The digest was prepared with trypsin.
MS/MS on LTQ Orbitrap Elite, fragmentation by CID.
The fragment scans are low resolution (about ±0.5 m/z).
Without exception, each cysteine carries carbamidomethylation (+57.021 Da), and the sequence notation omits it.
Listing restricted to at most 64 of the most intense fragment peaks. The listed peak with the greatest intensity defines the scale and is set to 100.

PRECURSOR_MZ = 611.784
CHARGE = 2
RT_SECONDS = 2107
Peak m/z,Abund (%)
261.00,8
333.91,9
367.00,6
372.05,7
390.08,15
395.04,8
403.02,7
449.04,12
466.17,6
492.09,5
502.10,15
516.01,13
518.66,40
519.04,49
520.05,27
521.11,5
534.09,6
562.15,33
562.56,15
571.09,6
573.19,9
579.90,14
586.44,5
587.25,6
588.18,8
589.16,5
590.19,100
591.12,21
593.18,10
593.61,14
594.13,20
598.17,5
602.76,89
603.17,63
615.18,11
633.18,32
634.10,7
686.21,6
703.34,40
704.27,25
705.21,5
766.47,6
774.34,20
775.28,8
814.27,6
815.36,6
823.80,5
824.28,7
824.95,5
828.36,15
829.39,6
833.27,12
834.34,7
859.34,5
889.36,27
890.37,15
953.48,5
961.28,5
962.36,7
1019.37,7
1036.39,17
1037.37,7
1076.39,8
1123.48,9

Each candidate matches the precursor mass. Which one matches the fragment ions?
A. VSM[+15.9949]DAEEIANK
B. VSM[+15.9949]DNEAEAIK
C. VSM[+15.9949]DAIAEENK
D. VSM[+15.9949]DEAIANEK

Chosen: C (VSM[+15.9949]DAIAEENK).

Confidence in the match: confident
Interpreted peaks: 590.19 = y5; 602.76 = precursor-H2O^2; 519.04 = y4; 703.34 = y6; 518.66 = y9^2; 562.15 = y10^2; 633.18 = b6; 889.36 = y8; 704.27 = b7; 591.12 = y5 13C; 774.34 = y7; 1036.39 = y9; 390.08 = y3; 502.10 = b5-H2O or y4-NH3; 890.37 = y8 13C; 449.04 = b4; 833.27 = b8; 615.18 = b6-H2O; 333.91 = b3; 1123.48 = y10; 573.19 = y5-NH3; 261.00 = y2; 775.28 = y7 13C; 1076.39 = b10; 634.10 = b6 13C; 1037.37 = y9 13C; 372.05 = y3-H2O; 834.34 = b8 13C; 1019.37 = y9-NH3; 962.36 = b9; 492.09 = a5; 705.21 = b7 13C